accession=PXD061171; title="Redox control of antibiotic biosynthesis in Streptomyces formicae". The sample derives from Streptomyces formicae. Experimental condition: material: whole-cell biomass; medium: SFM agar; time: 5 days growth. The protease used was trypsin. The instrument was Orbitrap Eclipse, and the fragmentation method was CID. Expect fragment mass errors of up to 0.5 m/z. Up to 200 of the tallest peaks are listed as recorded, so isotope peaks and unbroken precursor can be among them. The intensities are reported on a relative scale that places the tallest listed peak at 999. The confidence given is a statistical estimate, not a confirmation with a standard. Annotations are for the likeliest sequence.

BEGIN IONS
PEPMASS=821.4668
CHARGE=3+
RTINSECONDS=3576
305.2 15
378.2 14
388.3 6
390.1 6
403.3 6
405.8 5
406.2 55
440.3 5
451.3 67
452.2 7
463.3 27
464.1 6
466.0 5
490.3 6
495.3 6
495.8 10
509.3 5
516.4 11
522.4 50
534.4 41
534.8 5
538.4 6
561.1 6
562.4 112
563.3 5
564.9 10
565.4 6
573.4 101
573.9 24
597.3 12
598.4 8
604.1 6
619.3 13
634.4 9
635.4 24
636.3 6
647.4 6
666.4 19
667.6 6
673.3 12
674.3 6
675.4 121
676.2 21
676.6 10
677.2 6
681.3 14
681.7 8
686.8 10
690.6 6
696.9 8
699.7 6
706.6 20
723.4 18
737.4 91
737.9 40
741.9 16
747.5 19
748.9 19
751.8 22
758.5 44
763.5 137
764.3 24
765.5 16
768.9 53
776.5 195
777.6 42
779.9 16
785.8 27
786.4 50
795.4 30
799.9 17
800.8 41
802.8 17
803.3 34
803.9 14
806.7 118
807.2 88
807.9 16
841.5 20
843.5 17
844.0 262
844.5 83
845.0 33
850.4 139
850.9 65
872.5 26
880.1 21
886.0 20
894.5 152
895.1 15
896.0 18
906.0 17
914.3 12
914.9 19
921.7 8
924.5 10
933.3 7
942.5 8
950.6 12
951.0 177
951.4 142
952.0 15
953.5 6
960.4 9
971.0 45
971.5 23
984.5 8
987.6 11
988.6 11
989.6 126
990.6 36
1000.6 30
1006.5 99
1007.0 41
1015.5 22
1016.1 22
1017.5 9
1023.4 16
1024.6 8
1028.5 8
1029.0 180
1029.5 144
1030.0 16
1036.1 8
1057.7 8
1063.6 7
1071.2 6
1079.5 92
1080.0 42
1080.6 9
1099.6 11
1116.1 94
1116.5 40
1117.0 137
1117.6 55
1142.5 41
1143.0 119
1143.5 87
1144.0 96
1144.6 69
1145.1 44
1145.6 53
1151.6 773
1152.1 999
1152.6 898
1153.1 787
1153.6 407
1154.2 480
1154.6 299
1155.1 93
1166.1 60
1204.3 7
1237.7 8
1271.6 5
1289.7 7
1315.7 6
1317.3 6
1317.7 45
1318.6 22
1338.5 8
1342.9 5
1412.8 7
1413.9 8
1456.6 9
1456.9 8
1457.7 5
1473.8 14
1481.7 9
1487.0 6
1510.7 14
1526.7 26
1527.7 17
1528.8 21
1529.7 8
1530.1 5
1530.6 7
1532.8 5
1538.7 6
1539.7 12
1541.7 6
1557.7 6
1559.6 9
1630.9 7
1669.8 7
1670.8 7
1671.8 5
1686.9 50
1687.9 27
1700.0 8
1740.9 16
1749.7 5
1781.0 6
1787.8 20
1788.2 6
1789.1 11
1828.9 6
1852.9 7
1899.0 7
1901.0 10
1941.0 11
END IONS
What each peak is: 844.0 is y14(2+) | 776.5 is b5 | 1029.0 is y18(2+) | 951.0 is y16(2+) | 894.5 is y15(2+) | 850.4 is b14(2+) | 763.5 is y5 | 989.6 is y7 | 675.4 is b4 | 562.4 is b3 | 573.4 is y8(2+) | 1006.5 is b18(2+) | 737.4 is b12(2+) | 451.3 is y1 | 406.2 is b1 | 522.4 is y2 | 1686.9 is y14 | 1317.7 is b11 | 971.0 is b17(2+) | 758.5 is b5-18 | 777.6 is b5+i | 534.4 is a3 | 990.6 is y7+i | 795.4 is y13(2+) | 1000.6 is y17(2+) | 1687.9 is y14+i | 463.3 is b2 | 785.8 is b13(2+) | 635.4 is y3 | 764.3 is y5+i | 1318.6 is b11+i | 676.2 is b4+i | 1787.8 is y15 | 452.2 is y1+i | 636.3 is y3+i | 464.1 is b2+i | 563.3 is b3+i
Best hit: [TMTpro]-TGVLTPSGNGERPEGALAK[TMTpro]
Confidence: almost certain, 99%
Mods: a TMTpro tag on the N-terminus and a TMTpro tag on K19
Share of listed intensity explained: 25%
Backbone bonds with an ion: 13 of 18
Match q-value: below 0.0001
From protein: Peptidoglycan binding domain 1 (KY5_7458, A0A291QLT2)
Measured neutral mass: 2461.379 Da
Stretches of unproven order: S7-E11, G15-A16